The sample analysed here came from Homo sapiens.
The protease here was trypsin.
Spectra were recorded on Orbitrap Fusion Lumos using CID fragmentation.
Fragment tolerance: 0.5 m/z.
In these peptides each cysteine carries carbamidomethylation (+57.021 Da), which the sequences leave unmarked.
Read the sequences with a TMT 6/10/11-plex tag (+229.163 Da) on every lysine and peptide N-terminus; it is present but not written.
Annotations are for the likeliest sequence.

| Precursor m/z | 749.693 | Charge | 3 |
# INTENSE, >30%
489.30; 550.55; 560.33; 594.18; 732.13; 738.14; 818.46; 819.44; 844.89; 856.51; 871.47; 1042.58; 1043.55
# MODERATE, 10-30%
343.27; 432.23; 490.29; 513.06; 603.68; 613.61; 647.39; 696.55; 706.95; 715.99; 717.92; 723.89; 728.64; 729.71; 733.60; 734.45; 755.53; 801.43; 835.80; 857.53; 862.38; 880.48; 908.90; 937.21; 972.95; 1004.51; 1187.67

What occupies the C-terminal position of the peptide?
It is arginine (R).

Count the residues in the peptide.
The peptide is 20 residues long.

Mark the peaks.
ion	m/z
y4	432.23
y5	489.30
y6	560.33
y7	647.39
y9	818.46
y11	1004.51
y14^2	603.68
y15^2	696.55
b1	343.27
b4	755.53
b5	856.51
b6	1042.58
b7^2	550.55
b14^2	844.89
b16^2	908.90
b17^2	937.21
b18^2	972.95
y5 M+1	490.29
y9 M+1	819.44
b5 M+1	857.53

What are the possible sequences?
1. LPWETWGSGGEGNSAGGAER (confidence 0.99)

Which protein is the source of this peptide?
DNA-binding protein RFX5 (RFX5, P48382), residues 498 to 517.